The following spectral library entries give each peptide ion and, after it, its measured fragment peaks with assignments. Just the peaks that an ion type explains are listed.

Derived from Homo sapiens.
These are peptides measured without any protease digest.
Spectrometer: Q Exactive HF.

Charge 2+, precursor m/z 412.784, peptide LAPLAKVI
BEGIN PEAKS
640.4387 : 100 (y_6)
543.3871 : 6 (y_5)
509.3442 : 10 (internal PLAKV)
430.3016 : 10 (y_4)
410.2758 : 12 (internal PLAK)
359.2649 : 3 (y_3)
313.2231 : 2 (internal LAK)
299.2079 : 3 (internal AKV)
282.1813 : 8 (b_3)
231.1702 : 1 (y_2)
211.1441 : 7 (internal PL)
200.1395 : 9 (internal AK)
185.1285 : 11 (b_2)
183.1493 : 10 (internal PL-CO)
157.1336 : 20 (a_2)
132.1021 : 8 (y_1)
86.0970 : 34 (immonium L/I)
72.0815 : 5 (immonium V)
70.0658 : 19 (immonium P)
END PEAKS
Chance of being right: 0.99

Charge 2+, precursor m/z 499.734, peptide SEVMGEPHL
BEGIN PEAKS
782.3883 : 21 (y_7)
683.3176 : 51 (y_6)
552.2767 : 40 (y_5)
534.2690 : 2 (y_5-H2O)
366.2134 : 86 (y_3)
348.2037 : 7 (y_3-H2O)
316.1501 : 23 (b_3)
284.1245 : 2 (internal GEP)
269.1606 : 14 (y_2)
235.1187 : 29 (internal PH)
231.1162 : 2 (internal VM)
217.0819 : 100 (b_2)
207.1243 : 4 (internal PH-CO)
203.1213 : 12 (internal VM-CO)
189.0870 : 60 (a_2)
110.0717 : 5 (immonium H)
104.0533 : 4 (immonium M)
102.0556 : 2 (immonium E)
86.0971 : 7 (immonium L/I)
72.0815 : 26 (immonium V)
END PEAKS
Chance of being right: 0.99

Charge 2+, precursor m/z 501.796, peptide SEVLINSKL
BEGIN PEAKS
687.4382 : 5 (y_6)
574.3568 : 6 (y_5)
316.1498 : 17 (b_3)
315.1655 : 28 (internal INS)
298.1391 : 5 (b_3-H2O)
217.0820 : 34 (b_2)
189.0872 : 18 (a_2)
132.1021 : 25 (y_1)
87.0560 : 8 (immonium N)
86.0970 : 100 (immonium L/I)
72.0815 : 33 (immonium V)
END PEAKS
Chance of being right: 0.90
Competing matches: ISDLLGKSGI [0.05]

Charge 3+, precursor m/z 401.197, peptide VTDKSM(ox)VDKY
BEGIN PEAKS
1102.5068 : 100 (y_9)
1038.5082 : 31 (y_9-CH4SO)
1001.4581 : 36 (y_8)
886.4295 : 39 (y_7)
758.3365 : 39 (y_6)
694.3381 : 17 (y_6-CH4SO)
678.3135 : 17 (b_6)
425.2021 : 13 (y_3)
310.1759 : 29 (y_2)
201.1230 : 14 (b_2)
182.0813 : 34 (y_1)
173.1286 : 22 (a_2)
136.0756 : 42 (immonium Y)
84.0813 : 62 (immonium K-NH3)
END PEAKS
Chance of being right: 0.99